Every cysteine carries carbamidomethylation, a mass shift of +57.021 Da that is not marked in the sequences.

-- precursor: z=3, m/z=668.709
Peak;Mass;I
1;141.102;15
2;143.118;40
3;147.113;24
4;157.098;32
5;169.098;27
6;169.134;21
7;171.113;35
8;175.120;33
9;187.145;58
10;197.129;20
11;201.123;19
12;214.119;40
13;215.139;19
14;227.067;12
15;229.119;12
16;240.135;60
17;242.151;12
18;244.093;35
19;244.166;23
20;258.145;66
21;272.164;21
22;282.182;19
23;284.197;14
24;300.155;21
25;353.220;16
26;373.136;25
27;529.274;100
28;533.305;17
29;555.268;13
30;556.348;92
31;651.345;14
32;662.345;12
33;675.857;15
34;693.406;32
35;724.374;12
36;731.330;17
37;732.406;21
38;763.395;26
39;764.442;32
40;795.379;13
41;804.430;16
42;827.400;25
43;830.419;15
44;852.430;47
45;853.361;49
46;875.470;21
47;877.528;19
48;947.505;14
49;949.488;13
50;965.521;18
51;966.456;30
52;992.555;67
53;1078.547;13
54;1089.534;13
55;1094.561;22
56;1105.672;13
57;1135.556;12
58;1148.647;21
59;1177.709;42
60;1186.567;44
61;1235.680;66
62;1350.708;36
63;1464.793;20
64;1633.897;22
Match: GVTIGILDSGVDLAHPALQK (99%)
Calculated mass: 2003.1051 Da
Cleavages seen: 13 of 19
Order taken from the database: G1-V2, G5-I6, G10-V11, P16-Q19
Labelled peaks:
147.11,y1
157.10,b2
240.14,b3-H2O
258.15,b3
272.16,internal TIG
282.18,internal PAL
284.20,internal IGI
300.16,internal DLA
353.22,b4-H2O
556.35,y5
675.86,y13^2
693.41,y6
732.41,y14^2
764.44,y7
877.53,y8
992.56,y9
1148.65,y11
1235.68,y12
1350.71,y13
1633.90,y16

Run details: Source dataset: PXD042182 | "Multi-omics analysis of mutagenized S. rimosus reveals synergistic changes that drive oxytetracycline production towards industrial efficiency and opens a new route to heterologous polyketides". The sample comes from Streptomyces rimosus subsp. rimosus. For digestion, trypsin was used. The experiment used Q Exactive HF as its mass spectrometer. The software merged each recognised isotope cluster into one peak at charge 1.